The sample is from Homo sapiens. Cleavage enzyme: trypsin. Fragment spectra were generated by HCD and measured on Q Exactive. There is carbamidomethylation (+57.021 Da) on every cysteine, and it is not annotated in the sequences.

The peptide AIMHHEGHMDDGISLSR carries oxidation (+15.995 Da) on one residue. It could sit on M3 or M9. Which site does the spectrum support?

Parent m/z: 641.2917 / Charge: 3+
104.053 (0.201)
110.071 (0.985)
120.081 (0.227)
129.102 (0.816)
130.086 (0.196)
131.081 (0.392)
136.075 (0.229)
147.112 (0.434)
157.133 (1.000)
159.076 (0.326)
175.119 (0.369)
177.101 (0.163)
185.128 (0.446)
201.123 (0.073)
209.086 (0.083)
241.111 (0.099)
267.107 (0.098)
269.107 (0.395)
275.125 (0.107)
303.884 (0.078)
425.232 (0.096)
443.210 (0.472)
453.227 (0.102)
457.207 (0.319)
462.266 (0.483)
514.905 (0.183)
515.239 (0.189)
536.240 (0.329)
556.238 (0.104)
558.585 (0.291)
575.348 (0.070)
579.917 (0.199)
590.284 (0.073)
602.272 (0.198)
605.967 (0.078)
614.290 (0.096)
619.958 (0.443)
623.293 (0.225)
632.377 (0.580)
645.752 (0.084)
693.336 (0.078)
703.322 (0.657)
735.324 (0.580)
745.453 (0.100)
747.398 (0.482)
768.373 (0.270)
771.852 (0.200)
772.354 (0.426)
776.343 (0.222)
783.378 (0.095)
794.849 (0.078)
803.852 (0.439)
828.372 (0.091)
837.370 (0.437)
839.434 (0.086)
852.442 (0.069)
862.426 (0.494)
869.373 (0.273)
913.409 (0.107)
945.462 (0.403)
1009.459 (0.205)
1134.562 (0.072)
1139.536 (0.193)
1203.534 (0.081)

AIMHHEGHM[+15.9949]DDGISLSR, with M9 as the site. M9 accounts for b8^2+ at 457.207, b7 at 776.343 and y14^2+ at 803.852, which M3 cannot do.

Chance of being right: 99%
Marked peaks: [(157.13, "a2"), (110.07, "imm. H"), (703.32, "y13-CH4SO^2+"), (735.32, "y13^2+"), (632.38, "y6"), (862.43, "y8"), (462.27, "y4"), (747.40, "y7"), (185.13, "b2"), (619.96, "precursor-CH4SO^3+"), (803.85, "y14^2+"), (837.37, "y15-CH4SO^2+"), (945.46, "y9-CH4SO"), (269.11, "int MH"), (175.12, "y1"), (536.24, "y14^3+"), (457.21, "b8^2+"), (869.37, "y15^2+"), (776.34, "b7"), (1009.46, "y9"), (104.05, "imm. M"), (771.85, "y14-CH4SO^2+"), (579.92, "y15^3+"), (602.27, "y11^2+"), (1139.54, "y11-CH4SO"), (913.41, "b8"), (275.13, "int HH"), (453.23, "b4"), (241.11, "int MH-CO"), (267.11, "int HE"), (425.23, "a4"), (645.75, "b11^2+"), (1203.53, "y11"), (794.85, "y14-H2O^2+"), (590.28, "b5"), (201.12, "int IS"), (575.35, "y5")]